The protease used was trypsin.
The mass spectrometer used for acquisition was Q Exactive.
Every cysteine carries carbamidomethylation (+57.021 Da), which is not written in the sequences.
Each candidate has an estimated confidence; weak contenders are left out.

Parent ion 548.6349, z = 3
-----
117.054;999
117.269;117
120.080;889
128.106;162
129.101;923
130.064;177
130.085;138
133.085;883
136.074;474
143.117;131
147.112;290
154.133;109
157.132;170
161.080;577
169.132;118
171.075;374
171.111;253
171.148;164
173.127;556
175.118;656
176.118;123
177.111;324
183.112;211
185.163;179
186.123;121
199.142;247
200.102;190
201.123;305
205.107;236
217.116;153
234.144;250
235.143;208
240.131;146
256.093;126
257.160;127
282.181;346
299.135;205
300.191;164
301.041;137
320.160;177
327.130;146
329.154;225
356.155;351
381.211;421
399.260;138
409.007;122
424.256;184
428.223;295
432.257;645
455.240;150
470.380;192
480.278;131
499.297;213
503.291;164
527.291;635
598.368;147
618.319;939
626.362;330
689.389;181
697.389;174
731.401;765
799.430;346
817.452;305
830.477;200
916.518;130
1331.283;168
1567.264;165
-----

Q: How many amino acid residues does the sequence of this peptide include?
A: Peptide length = 17 residues.

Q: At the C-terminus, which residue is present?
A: That is arginine (R).

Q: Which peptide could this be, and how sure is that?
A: VTVVAADGTVLADSAVR
How sure: 98%
Next best: none

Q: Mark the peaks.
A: 173.127 is a_2; 175.118 is y_1; 183.112 is b_2-H2O; 201.123 is b_2; 257.160 is y_2-NH3; 282.181 is b_3-H2O; 300.191 is b_3; 399.260 is b_4; 432.257 is y_4; 618.319 is y_6; 731.401 is y_7; 830.477 is y_8

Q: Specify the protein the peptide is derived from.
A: histidine kinase (NITMOv2_0714, A0A0K2G890), residues 85 to 101.

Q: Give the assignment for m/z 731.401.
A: Ion y_7 is the peak at m/z 731.401: the last 7 residues (LADSAVR), charge 1+.

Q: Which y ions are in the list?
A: y1, y4, y6, y7 and y8.

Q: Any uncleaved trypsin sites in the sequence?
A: Count: 0.